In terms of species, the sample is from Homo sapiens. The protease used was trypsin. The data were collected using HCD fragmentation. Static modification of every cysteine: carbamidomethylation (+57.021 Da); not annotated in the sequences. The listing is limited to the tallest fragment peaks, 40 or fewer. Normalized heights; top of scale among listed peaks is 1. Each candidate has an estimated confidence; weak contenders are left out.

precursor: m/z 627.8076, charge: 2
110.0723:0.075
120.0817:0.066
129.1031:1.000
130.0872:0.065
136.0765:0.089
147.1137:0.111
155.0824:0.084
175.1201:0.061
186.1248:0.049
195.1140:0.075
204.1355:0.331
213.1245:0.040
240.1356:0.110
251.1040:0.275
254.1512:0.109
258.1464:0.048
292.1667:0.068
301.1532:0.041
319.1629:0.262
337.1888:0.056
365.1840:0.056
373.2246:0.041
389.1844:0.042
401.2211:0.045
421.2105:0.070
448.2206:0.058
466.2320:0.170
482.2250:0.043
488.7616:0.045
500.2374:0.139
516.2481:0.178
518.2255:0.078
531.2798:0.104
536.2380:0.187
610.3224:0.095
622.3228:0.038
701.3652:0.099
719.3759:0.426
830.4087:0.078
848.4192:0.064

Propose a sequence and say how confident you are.
DYKEPGVFN[+0.9840]GK (0.99)

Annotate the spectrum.
imm. F at 120.0817 | y1-H2O at 129.1031 | y1-NH3 at 130.0872 | imm. Y at 136.0765 | y1 at 147.1137 | int PG at 155.0824 | y2-H2O at 186.1248 | y2 at 204.1355 | int KE-H2O at 240.1356 | a2 at 251.1040 | int PGV at 254.1512 | int KE at 258.1464 | int YK at 292.1667 | y3-H2O at 301.1532 | y3 at 319.1629 | b3-H2O at 389.1844 | int PGVF at 401.2211 | int YKE at 421.2105 | y4-H2O at 448.2206 | y4 at 466.2320 | y9²⁺ at 488.7616 | int PGVFN[+0.9840] at 516.2481 | b4-H2O at 518.2255 | b4 at 536.2380 | y6 at 622.3228 | y7 at 719.3759 | y8-H2O at 830.4087 | y8 at 848.4192

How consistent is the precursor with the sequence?
The m/z should be 627.8037 in theory, so the error is +6.2 ppm.

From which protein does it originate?
Flavin-containing monooxygenase 3 (FMO3, P31513), residues 175 to 185.

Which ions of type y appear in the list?
y1, y2, y3, y4, y6, y7, y8 and y9.